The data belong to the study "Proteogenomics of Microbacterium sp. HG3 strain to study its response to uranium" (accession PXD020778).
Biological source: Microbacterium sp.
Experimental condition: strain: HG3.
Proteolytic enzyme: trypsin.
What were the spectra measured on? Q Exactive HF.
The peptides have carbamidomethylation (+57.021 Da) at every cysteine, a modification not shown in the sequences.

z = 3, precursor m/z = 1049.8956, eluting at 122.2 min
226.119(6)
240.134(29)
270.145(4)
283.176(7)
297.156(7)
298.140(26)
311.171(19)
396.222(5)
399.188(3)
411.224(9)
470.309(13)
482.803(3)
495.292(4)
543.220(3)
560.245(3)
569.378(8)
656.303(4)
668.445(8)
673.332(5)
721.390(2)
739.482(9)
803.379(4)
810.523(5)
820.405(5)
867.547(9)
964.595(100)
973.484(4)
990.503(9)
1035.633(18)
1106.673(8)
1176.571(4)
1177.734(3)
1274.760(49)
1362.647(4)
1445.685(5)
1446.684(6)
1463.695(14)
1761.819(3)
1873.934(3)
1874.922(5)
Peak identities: y4 (470.309); y5 (569.378); y6 (668.445); y7 (739.482); y8 (810.523); y9 (867.547); y10 (964.595); y10²⁺ (482.803); y11 (1035.633); y12 (1106.673); y14 (1274.760); b6 (560.245); b7 (673.332); b8 (820.405); b10 (990.503); b12 (1176.571); b13 (1362.647); b14 (1463.695); b18 (1873.934); b6-NH3 (543.220); b7-NH3 (656.303); b8-NH3 (803.379); b10-NH3 (973.484); b14-H2O (1445.685); b14-NH3 (1446.684); internal APG (226.119); internal PAA (240.134); internal TPA (270.145); internal AAPG (297.156); internal PAE (298.140); internal PAAA (311.171); internal PGAAV (396.222); internal TPAE (399.188); internal PAEL (411.224); internal PGAAVV (495.292); b18 iso1 (1874.922)
Call: AGGPNYLFGLGEWTPAELPAAAPGAAVVPVVR (0.99)
Mods: none; Formula: C147H223N37O40; Precursor mass error: +3.1 ppm; Explained intensity: 96%; Backbone bonds with an ion: 17 of 31; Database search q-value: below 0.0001; Neutral mass: 3146.665 Da; Residues whose order the peaks leave open: A1-Y6, G9-L10, G11-E12, P15-L18, P19-A20, P29-R32